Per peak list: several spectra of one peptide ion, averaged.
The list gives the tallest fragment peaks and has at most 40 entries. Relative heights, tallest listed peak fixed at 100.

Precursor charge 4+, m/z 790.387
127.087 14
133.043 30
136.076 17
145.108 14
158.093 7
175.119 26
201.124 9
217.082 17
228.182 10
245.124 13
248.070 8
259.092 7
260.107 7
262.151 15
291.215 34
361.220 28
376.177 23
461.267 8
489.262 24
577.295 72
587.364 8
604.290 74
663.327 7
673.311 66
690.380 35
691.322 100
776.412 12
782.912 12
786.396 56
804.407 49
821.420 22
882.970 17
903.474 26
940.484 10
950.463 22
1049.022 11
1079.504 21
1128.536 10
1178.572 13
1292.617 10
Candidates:
1) [+144.1021]-AC[+57.0215]LDSIVC[+57.0215]SEDSLK[+144.1021]NVEEMLSEVSR | 0.99
Formula: C124[13C]6H220N34[15N]2O48S3
Monoisotopic mass: 3157.5185 Da
Matched intensity: 91%
Residues the ladder does not order: A1-C2, C8-E10, S12-L13, S21-E22
Ions assigned:
691.32 → b5
604.29 → b4
577.30 → y5
673.31 → b5-H2O
786.40 → b6-H2O
804.41 → b6
690.38 → y6
133.04 → imm C(cam)
361.22 → y3
175.12 → y1
903.47 → b7
489.26 → b3
376.18 → b2
821.42 → y7
950.46 → y8
1079.50 → y9
882.97 → y14(2+)
217.08 → internal SE
262.15 → y2
145.11 → tag ion
1178.57 → y10
245.12 → y2-NH3
776.41 → a6
782.91 → y12(2+)
940.48 → y15(2+)
1292.62 → y11
1128.54 → y18(2+)
201.12 → internal SI
587.36 → internal SLK[+144.1021]N
248.07 → internal C[+57.0215]S
461.27 → a3
663.33 → a5
259.09 → internal EE
260.11 → internal VC[+57.0215]
158.09 → y1-NH3

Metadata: Source organism: Plasmodium falciparum. Method used for fragmentation: HCD.